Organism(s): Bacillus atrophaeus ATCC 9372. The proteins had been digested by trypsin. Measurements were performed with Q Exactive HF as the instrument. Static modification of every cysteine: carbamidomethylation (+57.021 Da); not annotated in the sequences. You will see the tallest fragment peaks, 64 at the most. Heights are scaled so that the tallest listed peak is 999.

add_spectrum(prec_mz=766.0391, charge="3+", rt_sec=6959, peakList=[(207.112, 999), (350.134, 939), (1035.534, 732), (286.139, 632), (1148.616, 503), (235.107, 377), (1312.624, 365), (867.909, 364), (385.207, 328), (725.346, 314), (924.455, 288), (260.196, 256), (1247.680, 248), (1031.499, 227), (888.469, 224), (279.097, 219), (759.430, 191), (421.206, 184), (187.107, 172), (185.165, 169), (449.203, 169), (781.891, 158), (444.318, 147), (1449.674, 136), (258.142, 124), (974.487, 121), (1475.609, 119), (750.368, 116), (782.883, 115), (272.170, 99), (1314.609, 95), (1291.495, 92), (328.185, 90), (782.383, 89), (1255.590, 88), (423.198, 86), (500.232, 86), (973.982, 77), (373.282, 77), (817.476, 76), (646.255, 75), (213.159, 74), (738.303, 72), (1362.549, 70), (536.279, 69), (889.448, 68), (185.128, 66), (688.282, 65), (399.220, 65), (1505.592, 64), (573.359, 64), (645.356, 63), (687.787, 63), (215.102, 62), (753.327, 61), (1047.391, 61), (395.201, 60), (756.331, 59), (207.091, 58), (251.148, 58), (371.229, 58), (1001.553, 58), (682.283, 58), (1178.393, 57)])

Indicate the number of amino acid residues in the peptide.
Its length is 20 residues.

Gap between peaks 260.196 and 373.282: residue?
They sit 113.086 apart, and that matches leucine or isoleucine (L/I) (residue mass 113.084).

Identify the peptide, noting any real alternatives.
{"AYDVIGDIHGCYDEMIALIK": 0.99}

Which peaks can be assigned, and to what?
- 260.196: y2
- 373.282: y3
- 444.318: y4
- 817.476: y7
- 1255.590: y10
- 1312.624: y11
- 1449.674: y12
- 725.346: y12++
- 781.891: y13++
- 867.909: y15++
- 924.455: y16++
- 973.982: y17++
- 1031.499: y18++
- 235.107: b2
- 350.134: b3
- 449.203: b4
- 207.112: a2
- 421.206: a4
- 185.128: IA internal
- 185.165: VI-CO internal
- 187.107: DV-CO internal
- 213.159: VI internal
- 215.102: DV internal
- 251.148: IH internal
- 279.097: YD internal
- 286.139: IGD internal
- 328.185: DVI internal
- 385.207: DVIG internal
- 399.220: IGDI internal
- 423.198: GDIH internal
- 974.487: y17++ 13C

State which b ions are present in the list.
b2, b3 and b4.

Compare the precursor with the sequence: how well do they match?
We calculate m/z 766.0378, so the error is +1.7 ppm.

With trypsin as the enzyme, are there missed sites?
No site was missed.

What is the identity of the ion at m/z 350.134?
The peak at m/z 350.134 is the ion b3, which here means the first 3 residues (AYD), charge 1+.